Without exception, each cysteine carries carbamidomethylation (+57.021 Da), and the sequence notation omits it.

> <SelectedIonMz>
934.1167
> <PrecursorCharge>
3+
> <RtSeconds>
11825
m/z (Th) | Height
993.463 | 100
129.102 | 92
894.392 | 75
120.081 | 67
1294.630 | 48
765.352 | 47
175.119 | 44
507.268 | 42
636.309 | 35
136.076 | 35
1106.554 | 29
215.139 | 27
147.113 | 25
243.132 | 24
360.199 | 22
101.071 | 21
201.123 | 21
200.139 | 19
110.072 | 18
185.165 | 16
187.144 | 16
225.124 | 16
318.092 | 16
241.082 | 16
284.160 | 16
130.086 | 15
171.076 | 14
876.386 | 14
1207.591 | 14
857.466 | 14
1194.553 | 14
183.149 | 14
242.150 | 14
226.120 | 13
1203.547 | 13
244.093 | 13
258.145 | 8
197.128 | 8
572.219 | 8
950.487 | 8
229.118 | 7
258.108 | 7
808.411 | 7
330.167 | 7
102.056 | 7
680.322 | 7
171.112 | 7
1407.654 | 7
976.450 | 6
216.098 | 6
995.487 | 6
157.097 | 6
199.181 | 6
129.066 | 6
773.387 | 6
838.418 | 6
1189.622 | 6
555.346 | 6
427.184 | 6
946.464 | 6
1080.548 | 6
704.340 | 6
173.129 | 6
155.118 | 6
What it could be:
  AKLLEEM(+15.99)DQEFGVSTLVEEEFGQR (99%)
PTMs: oxidation on M7; Molecular formula: C121H190N30O44S; Calculated monoisotopic mass: 2799.3273 Da; Error: +0.3 ppm; Share of listed intensity explained: 71%; Taxon: Homo sapiens; Residues whose order the peaks leave open: A1-K2, L3-E5, E6-D8, Q9-E10, F11-G12, G22-Q23
Peak identities: imm. Q 101.07 | imm. E 102.06 | imm. F 120.08 | internal GV-28 129.10 | internal GV 157.10 | y1 175.12 | internal TL-28 187.14 | internal TL-18 197.13 | b2 200.14 | internal VE-28 201.12 | internal TL 215.14 | internal DQ-28 216.10 | internal LE-18 225.12 | internal VE 229.12 | internal LE 243.13 | internal DQ 244.09 | internal QE 258.11 | y3 360.20 | y4 507.27 | b5 555.35 | y5 636.31 | y6 765.35 | y7-18 876.39 | y7 894.39 | b8 946.46 | y8-17 976.45 | y8 993.46 | y9 1106.55 | b10 1203.55 | y10 1207.59 | y11 1294.63 | b12 1407.65

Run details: Taxon: Homo sapiens. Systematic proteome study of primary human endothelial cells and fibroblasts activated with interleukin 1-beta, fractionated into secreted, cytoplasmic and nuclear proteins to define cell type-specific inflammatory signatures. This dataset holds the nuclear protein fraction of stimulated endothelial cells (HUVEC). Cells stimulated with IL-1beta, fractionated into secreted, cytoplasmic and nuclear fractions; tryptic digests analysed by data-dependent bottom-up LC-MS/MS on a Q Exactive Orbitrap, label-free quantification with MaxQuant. The sample: strain: HUVEC (primary human umbilical vein endothelial cells); material: endothelial cells; treatment: interleukin 1-beta; extract: nuclear protein fraction; method: label-free DDA, Q Exactive. Protease for the digest: trypsin. Fragment ions were generated by HCD.